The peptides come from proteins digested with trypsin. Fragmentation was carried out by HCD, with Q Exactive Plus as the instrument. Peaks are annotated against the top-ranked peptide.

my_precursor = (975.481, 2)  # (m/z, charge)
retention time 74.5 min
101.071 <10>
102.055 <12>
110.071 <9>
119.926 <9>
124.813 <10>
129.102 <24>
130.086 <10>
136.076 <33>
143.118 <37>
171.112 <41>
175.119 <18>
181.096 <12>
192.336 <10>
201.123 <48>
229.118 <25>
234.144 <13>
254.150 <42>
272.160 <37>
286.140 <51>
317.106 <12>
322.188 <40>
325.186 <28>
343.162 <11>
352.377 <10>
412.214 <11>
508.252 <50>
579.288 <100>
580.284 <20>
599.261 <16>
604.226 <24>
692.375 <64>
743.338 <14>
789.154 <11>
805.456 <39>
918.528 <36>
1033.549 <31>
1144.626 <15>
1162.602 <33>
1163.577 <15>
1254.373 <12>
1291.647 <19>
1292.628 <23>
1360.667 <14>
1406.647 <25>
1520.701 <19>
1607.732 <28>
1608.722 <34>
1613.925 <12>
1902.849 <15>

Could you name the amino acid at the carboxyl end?
Arginine [R].

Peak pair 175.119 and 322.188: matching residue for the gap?
Between the peaks lies a gap of 147.069, matching phenylalanine (F), for which the residue mass is 147.068.

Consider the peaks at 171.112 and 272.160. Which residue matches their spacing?
The gap amounts to 101.048; the matching residue is threonine (T) at residue mass 101.048.

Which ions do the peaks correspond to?
175.12 [y1 +R]; 322.19 [y2 +F]; 508.25 [y4 +GE]; 579.29 [y5 +A]; 692.38 [y6 +I]; 805.46 [y7 +L]; 918.53 [y8 +L]; 1033.55 [y9 +D]; 1162.60 [y10 +E]; 1291.65 [y11 +E]; 1520.70 [y13 +ND]; 1607.73 [y14 +S]; 171.11 [b2 +AV]; 272.16 [b3 +T]; 254.15 [b3-H2O]; 325.19 [b4-H2O]; 412.21 [b5-H2O]; 143.12 [a2]; 201.12 [int(VT)]; 229.12 [int(DL)]; 317.11 [int(SND)]; 102.06 [immonium E]; 1608.72 [y14 M+1]

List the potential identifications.
1. AVTASNDEEDLLIAGEFR, probability 99%

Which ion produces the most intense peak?
The m/z 579.288 peak is y5, meaning the last 5 residues (AGEFR), charge 1+.

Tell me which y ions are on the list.
y1, y2, y4, y5, y6, y7, y8, y9, y10, y11, y13 and y14.

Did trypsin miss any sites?
None.